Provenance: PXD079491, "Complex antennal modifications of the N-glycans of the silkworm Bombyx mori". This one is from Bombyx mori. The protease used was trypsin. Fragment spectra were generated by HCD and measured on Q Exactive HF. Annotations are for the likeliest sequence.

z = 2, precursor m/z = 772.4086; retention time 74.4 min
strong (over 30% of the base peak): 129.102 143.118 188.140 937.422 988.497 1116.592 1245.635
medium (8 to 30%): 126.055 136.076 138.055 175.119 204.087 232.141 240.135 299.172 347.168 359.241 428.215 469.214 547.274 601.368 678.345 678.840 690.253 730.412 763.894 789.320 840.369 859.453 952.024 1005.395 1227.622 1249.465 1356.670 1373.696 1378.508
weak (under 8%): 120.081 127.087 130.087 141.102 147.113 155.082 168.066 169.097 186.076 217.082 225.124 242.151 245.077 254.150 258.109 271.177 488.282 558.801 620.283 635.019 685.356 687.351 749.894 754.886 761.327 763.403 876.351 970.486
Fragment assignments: 175.119 is y1 | 359.241 is y3 | 488.282 is y4 | 601.368 is y5 | 730.412 is y6 | 859.453 is y7 | 988.497 is y8 | 1116.592 is y9 | 558.801 is y9(2+) | 1245.635 is y10 | 1373.696 is y11 | 687.351 is y11(2+) | 299.172 is b2 | 428.215 is b3 | 685.356 is b5 | 970.486 is y8-H2O | 1227.622 is y10-H2O | 1356.670 is y11-NH3 | 678.345 is y11-H2O(2+) | 678.840 is y11-NH3(2+) | 143.118 is a1 | 271.177 is a2 | 763.403 is precursor-H2O(2+) | 763.894 is precursor-NH3(2+) | 258.109 is int QE
Plausible peptides:
- (+57.02)-LQEKEEEIEAIR	likely
Precursor neutral mass: 1542.803 Da